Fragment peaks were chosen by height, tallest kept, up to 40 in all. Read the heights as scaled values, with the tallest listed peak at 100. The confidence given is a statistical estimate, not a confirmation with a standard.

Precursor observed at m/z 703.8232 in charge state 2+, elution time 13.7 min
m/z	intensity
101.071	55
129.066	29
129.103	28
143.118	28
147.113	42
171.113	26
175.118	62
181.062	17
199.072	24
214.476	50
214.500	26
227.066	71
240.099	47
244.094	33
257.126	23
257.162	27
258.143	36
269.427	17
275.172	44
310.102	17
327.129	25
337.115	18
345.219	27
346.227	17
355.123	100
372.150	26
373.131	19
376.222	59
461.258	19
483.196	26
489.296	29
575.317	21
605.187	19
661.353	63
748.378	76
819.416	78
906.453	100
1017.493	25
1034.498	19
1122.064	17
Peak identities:
101.071	Q immonium
129.103	y1-H2O
147.113	y1
227.066	b2-H2O
244.094	int. DQ
257.162	y2-H2O
258.143	y2-NH3
275.172	y2
355.123	b3-H2O
372.150	int. DQQ
373.131	b3
376.222	y3
489.296	y4
661.353	y6
748.378	y7
819.416	y8
906.453	y9
1017.493	y10-NH3
1034.498	y10
Top candidate: EDQQSASGDLTQK
Reliability: firm, 99%
Next best: n/a
PTMs: none
Calculated monoisotopic mass: 1405.6321 Da
Error: -0.2 ppm
Share of listed intensity explained: 63%
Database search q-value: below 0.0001
Measured neutral mass: 1405.632 Da
Order taken from the database: E1-Q3, G8-D9

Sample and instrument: The analysed material came from Mycobacterium tuberculosis. Sample details: material: cells; medium: Middlebrook 7H9 with OADC; extract: whole-cell lysate, in-gel trypsin digest. The proteins underwent trypsin digestion. Instrument = Q Exactive.